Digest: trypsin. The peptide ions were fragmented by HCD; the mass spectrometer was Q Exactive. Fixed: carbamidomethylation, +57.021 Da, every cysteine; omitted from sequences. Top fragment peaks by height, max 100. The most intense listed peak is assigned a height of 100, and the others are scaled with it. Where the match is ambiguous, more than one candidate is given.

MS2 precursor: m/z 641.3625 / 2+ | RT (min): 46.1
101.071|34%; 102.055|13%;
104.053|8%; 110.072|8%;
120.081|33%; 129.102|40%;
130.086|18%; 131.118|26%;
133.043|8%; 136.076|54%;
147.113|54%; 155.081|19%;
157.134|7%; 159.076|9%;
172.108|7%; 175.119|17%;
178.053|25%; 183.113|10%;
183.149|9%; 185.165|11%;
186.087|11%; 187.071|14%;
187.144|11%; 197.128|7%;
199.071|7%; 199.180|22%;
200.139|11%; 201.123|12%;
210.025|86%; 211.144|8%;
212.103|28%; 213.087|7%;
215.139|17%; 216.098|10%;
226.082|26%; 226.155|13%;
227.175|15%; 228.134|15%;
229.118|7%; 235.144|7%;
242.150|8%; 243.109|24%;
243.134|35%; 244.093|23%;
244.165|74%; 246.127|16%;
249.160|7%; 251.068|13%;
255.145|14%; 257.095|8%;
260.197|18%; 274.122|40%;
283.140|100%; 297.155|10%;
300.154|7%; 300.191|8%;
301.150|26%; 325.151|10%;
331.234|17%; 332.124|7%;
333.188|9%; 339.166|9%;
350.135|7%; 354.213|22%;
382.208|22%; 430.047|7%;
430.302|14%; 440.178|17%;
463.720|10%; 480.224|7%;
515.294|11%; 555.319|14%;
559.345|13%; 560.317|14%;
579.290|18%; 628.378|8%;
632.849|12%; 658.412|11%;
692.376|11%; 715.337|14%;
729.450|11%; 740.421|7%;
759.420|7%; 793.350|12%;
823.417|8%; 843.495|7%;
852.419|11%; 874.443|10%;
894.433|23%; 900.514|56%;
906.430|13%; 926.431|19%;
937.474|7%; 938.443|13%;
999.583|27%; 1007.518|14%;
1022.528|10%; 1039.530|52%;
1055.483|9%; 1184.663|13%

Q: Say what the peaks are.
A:
y1 +K 147.113
y2 +I 260.197
y3 +A 331.234
y4 +V 430.302
y5 +E 559.345
y6 +V 658.412
y7 +A 729.450
y8 +N 843.495
y9 +G 900.514
y10 +V 999.583
y12 +GQ 1184.663
b2 +PG 155.081
b3 +Q 283.140
b4 +V 382.208
b9 852.419
b11 +VA 1022.528
y1-H2O 129.102
y1-NH3 130.086
y11-H2O++ 555.319
a3 255.145
a4 354.213
p-NH3++ 632.849
int. GNA 243.109
int. AVE 300.154
imm. Q 101.071
imm. E 102.055

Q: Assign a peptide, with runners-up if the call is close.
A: PGQVGNAVEVAIK, probability 99%

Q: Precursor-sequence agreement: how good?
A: The m/z calculates to 641.3617, so the error is +1.2 ppm.

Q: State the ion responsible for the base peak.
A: m/z 283.140 = b3; the first 3 residues (PGQ), charge 1+.